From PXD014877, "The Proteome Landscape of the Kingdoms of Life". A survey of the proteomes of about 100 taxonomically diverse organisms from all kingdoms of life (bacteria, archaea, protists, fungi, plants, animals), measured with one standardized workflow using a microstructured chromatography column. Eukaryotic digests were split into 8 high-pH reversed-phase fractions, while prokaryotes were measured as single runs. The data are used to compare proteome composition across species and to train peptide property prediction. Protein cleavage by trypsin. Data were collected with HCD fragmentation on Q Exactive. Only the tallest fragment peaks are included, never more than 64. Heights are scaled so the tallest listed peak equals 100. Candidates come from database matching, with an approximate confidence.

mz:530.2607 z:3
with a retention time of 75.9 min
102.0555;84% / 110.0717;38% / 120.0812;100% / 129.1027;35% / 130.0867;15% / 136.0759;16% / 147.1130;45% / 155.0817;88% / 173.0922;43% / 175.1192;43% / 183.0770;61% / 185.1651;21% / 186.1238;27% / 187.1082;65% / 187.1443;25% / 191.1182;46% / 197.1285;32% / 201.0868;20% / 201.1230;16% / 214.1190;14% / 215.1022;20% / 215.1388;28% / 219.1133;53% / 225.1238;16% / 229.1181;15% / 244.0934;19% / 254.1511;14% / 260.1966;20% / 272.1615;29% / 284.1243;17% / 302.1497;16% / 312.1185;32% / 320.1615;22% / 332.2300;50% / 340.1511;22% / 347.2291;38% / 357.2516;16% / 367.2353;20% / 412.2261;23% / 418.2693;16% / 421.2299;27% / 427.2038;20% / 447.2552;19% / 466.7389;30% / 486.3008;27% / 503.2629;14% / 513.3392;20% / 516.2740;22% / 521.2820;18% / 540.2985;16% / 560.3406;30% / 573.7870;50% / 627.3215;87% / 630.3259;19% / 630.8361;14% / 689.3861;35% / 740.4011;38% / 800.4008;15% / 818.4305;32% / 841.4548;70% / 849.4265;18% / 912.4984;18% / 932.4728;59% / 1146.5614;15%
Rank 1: EAELDVNEELDK(cam)K 90%
Chemical formula: C66H109N17O28
Precursor error: -1.6 ppm
Intensity explained: 36%
Cleavages seen: 11 of 12
Observed mass: 1587.760 Da
Residues whose order the peaks leave open: E1-A2
Peak assignments:
a1: 102.0555
y1-H2O: 129.1027
y1-NH3: 130.0867
y1: 147.1130
a2: 173.0922
b2-H2O: 183.0770
b2: 201.0868
y4-NH3++: 272.1615
b3-H2O: 312.1185
y2: 332.2300
y3: 447.2552
y7++: 466.7389
y8++: 516.2740
y4: 560.3406
y9++: 573.7870
y10++: 630.3259
y5: 689.3861
y6: 818.4305
y7: 932.4728
y9: 1146.5614